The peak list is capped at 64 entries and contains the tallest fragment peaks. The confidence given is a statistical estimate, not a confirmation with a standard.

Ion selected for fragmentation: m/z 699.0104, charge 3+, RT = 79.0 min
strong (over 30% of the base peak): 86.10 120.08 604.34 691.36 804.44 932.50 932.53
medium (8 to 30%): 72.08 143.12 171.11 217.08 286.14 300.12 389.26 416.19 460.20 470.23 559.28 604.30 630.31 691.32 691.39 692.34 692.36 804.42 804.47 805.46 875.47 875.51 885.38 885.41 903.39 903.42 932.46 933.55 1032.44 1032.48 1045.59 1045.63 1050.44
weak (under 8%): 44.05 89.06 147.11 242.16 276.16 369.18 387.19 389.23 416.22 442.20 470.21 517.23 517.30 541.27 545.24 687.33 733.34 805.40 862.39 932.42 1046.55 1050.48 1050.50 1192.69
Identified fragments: 147.11 (y1 +K), 276.16 (y2 +E), 389.23 (y3 +L), 517.30 (y4 +Q), 604.34 (y5 +S), 691.36 (y6 +S), 804.44 (y7 +L), 875.47 (y8 +A), 932.50 (y9 +G), 1045.59 (y10 +L), 1192.69 (y11 +F), 804.42 (y16(2+)), 171.11 (b2 +AV), 286.14 (b3 +D), 387.19 (b4 +T), 559.28 (b6 +TA), 630.31 (b7 +A), 687.33 (b8 +G), 903.39 (b10 +DT), 1050.48 (b11 +F), 369.18 (b4-H2O), 470.23 (b5-H2O), 541.27 (b6-H2O), 885.41 (b10-H2O), 1032.48 (b11-H2O), 143.12 (a2), 217.08 (internal-DT), 72.08 (imm(V)), 86.10 (imm(L/I)), 120.08 (imm(F)), 692.36 (y6 iso1), 805.46 (y7 iso1)
Proposed peptides:
1. AVDTTAAGDTFLGALSSQLEK [firm]
PTMs: none
Mass error: -18.5 ppm
Intensity explained: 65%
Cleavages seen: 18 of 20
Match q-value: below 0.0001
Source protein: Ribokinase (rbsK, A5VIJ9)
Location: 245-265
Neutral mass: 2094.009 Da
Residues whose order the peaks leave open: A1-V2, D9-T10

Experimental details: Sample conditions: organism: Lactobacillus reuteri; strain: ATCC 23272; material: cell pellet; time: 60 h growth; medium: MRS broth, anaerobic. Digestion enzyme: trypsin. Run on TripleTOF 5600.